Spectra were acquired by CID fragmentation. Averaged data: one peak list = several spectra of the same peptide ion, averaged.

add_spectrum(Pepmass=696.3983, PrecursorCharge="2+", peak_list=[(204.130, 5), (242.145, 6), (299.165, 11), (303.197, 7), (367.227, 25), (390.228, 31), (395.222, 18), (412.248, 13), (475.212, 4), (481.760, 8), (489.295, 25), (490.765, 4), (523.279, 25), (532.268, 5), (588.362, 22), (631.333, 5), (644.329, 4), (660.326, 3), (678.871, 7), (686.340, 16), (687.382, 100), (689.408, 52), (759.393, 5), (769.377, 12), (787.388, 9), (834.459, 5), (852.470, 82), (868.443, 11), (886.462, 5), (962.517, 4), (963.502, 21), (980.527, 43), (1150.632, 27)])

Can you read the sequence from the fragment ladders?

Precursor neutral mass is 1390.782 Da (m/z 696.3983, charge state 2+).

Take water plus a proton (19.018) as the start and read the y series from the C-terminus:
y2 204.130: +185.112 = perhaps G + K (order unknown)
y3 303.197: +99.067 = V
y4 390.228: +87.031 = S
y5 489.295: +99.067 = V
y6 588.362: +99.067 = V
y7 689.408: +101.046 = T
y8 852.470: +163.062 = Y
y9 980.527: +128.057 = Q
y11 1150.632: +170.105 = perhaps A + V, or G + L/I (order unknown)
From the end of the y ladder to the whole peptide (MH+): 241.16 = perhaps L/I + Q (order unknown)

b series, N-terminal residue first, counted from a proton (1.007):
b2 242.145: +241.138 = perhaps L/I + Q (order unknown)
b3 299.165: +57.020 = G
b4 412.248: +113.083 = L/I

Combined: [241.138]GLQYTVVSV[185.112]. These steps give only the mass of each gap. Any L could be I.

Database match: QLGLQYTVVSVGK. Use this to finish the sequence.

- QL: calculated 241.143, observed 241.138
- GK: calculated 185.116, observed 185.112
Total: 1390.782 Da calculated, 1390.782 Da from the precursor.

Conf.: 0.99
Explained peaks: 687.382 = precursor-H2O 2+ | 852.470 = y(8) | 689.408 = y(7) | 980.527 = y(9) | 390.228 = y(4) | 1150.632 = y(11) | 523.279 = b(5)-NH3 | 489.295 = y(5) | 588.362 = y(6) | 963.502 = y(9)-NH3 | 395.222 = b(4)-NH3 | 686.340 = b(6)-NH3 | 412.248 = b(4) | 299.165 = b(3) | 787.388 = b(7)-NH3 | 481.760 = y(9)-H2O 2+ | 303.197 = y(3) | 242.145 = b(2) | 834.459 = y(8)-H2O | 886.462 = b(8)-NH3 | 204.130 = y(2) | 962.517 = y(9)-H2O | 490.765 = y(9) 2+